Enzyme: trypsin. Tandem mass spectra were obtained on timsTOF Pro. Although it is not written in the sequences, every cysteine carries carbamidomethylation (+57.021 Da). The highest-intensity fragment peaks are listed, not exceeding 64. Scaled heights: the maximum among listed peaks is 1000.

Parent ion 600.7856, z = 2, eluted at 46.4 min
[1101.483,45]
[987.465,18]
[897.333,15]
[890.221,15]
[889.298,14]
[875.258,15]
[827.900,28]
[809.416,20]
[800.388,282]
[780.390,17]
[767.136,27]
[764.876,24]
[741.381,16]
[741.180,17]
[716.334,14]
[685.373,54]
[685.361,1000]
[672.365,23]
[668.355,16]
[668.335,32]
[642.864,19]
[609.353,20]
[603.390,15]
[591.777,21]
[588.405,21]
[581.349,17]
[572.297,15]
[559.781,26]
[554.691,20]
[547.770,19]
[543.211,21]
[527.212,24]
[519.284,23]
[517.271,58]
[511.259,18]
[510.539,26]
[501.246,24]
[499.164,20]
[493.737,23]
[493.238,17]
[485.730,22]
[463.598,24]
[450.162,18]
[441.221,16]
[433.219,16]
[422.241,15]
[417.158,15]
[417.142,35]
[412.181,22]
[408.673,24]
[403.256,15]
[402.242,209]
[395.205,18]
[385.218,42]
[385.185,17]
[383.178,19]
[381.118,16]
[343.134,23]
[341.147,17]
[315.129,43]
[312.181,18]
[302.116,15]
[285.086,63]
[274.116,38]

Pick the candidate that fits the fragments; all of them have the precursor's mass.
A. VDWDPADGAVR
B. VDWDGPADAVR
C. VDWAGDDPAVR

A fits best. Matched fragment ions of the b and y series: 6 for A, 4 for B and 3 for C.

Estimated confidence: 99%
Explained peaks: 315.129 is ADGA internal | 341.147 is PADG internal | 385.218 is y4-NH3+ | 402.242 is y4+ | 412.181 is PADGA internal | 417.142 is DWD internal | 493.737 is y9++ | 517.271 is y5+ | 591.777 is parent-H2O++ | 668.335 is y7-NH3+ | 685.361 is y7+ | 800.388 is y8+ | 1101.483 is y10+